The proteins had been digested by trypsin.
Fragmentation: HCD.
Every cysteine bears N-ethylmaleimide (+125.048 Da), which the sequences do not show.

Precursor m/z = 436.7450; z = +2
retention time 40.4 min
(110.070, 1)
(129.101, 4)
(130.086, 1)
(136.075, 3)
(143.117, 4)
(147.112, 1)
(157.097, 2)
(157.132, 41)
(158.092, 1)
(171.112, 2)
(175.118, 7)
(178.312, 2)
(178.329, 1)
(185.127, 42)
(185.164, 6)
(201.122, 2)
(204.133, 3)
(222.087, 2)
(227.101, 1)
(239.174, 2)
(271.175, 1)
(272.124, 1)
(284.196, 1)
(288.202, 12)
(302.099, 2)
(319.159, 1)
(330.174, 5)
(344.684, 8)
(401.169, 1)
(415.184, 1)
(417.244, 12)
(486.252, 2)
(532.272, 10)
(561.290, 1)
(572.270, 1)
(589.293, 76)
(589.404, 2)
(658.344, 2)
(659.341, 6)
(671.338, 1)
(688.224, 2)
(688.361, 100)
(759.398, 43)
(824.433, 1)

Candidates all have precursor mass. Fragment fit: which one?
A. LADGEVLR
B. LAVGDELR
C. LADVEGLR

B
Ion matches (b and y): 6 for A, 10 for B and 6 for C.

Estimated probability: 0.99
Peak assignments: 129.101 is internal VG-CO, 143.117 is internal AV-CO, 157.097 is internal VG, 157.132 is a2, 158.092 is y1-NH3, 171.112 is internal AV, 175.118 is y1, 185.127 is b2, 271.175 is y2-NH3, 272.124 is internal VGD, 284.196 is b3, 288.202 is y2, 302.099 is internal GDE, 344.684 is y6++, 415.184 is internal GDEL, 417.244 is y3, 532.272 is y4, 572.270 is y5-NH3, 589.293 is y5, 671.338 is y6-NH3, 688.361 is y6, 759.398 is y7